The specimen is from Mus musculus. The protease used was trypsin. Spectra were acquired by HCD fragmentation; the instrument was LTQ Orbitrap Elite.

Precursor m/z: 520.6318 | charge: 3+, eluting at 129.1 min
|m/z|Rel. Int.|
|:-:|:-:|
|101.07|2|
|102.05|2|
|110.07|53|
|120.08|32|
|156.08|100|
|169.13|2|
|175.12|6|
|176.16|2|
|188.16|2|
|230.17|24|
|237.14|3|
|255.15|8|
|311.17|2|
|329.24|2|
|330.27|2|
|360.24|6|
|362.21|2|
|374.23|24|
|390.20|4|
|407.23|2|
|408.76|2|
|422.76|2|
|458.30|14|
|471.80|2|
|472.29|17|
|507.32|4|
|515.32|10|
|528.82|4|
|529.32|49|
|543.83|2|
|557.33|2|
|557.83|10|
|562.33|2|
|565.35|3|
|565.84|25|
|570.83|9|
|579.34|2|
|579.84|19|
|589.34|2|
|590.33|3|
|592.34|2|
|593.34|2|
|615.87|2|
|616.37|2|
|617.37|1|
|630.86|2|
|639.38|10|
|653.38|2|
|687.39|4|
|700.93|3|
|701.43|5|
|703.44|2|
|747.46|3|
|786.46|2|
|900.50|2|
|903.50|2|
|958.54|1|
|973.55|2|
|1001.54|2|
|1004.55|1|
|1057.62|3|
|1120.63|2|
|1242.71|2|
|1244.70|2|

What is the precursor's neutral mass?
1558.874 Da, calculated as (m/z − 1.00728) × 3.

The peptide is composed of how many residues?
9 residues.

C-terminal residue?
Histidine (H).

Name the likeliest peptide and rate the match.
[TMT6plex]-C[Carbamidomethyl]K[TMT6plex]PVNTFVH - 0.99

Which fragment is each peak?
110.07 = imm(H), 120.08 = imm(F), 156.08 = y1, 230.17 = whole tag, 237.14 = y2-H2O, 255.15 = y2, 311.17 = int. PVN, 362.21 = a1, 374.23 = b2²⁺, 390.20 = b1, 422.76 = b3²⁺, 472.29 = b4²⁺, 529.32 = b5²⁺, 570.83 = b6-H2O²⁺, 579.84 = b6²⁺, 653.38 = b7²⁺, 747.46 = b2, 1057.62 = b5